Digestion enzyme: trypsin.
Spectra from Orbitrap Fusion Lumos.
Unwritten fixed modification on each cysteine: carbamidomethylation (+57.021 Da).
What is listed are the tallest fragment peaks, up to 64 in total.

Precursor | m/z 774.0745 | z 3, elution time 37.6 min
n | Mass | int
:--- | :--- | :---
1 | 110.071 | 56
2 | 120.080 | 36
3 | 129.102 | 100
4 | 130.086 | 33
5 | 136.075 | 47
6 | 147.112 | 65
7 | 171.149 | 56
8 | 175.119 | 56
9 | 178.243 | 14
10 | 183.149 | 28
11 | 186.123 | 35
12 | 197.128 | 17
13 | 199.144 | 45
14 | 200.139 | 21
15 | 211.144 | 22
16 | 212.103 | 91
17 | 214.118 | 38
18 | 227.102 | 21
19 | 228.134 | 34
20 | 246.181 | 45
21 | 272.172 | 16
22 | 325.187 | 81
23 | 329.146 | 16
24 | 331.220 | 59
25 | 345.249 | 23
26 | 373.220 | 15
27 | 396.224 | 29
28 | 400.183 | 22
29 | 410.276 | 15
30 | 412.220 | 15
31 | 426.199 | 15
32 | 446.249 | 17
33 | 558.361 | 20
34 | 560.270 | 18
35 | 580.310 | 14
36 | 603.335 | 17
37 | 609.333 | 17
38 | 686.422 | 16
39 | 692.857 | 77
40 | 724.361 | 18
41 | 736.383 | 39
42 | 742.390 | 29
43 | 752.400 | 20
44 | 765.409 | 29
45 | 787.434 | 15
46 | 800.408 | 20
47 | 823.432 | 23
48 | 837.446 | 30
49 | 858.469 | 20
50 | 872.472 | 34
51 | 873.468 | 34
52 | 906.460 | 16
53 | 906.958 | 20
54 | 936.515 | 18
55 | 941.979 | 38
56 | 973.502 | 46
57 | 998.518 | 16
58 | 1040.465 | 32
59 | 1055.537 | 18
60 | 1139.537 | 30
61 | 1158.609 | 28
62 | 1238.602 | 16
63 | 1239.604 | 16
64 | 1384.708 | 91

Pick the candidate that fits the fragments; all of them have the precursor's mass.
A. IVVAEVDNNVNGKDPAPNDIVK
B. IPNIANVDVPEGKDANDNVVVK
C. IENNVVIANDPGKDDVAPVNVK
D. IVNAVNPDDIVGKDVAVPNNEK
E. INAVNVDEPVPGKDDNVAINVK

Select B (IPNIANVDVPEGKDANDNVVVK).

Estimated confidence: near certain
Assigned peaks: {"129.102": "y(1)-H2O", "130.086": "y(1)-NH3", "147.112": "y(1)", "183.149": "a(2)", "211.144": "b(2)", "246.181": "y(2)", "325.187": "b(3)", "329.146": "internal NVD", "345.249": "y(3)", "396.224": "internal PNIA", "400.183": "internal ANVD", "412.220": "internal PEGK", "558.361": "y(5)", "609.333": "internal PNIANV", "692.857": "y(13)++", "736.383": "y(21)+++", "742.390": "y(14)++", "787.434": "y(7)", "837.446": "b(8)", "858.469": "y(8)", "906.460": "y(17)++", "906.958": "y(17)++ 13C", "936.515": "b(9)", "941.979": "y(18)++", "973.502": "y(9)", "998.518": "y(19)++", "1055.537": "y(20)++", "1158.609": "y(11)", "1384.708": "y(13)"}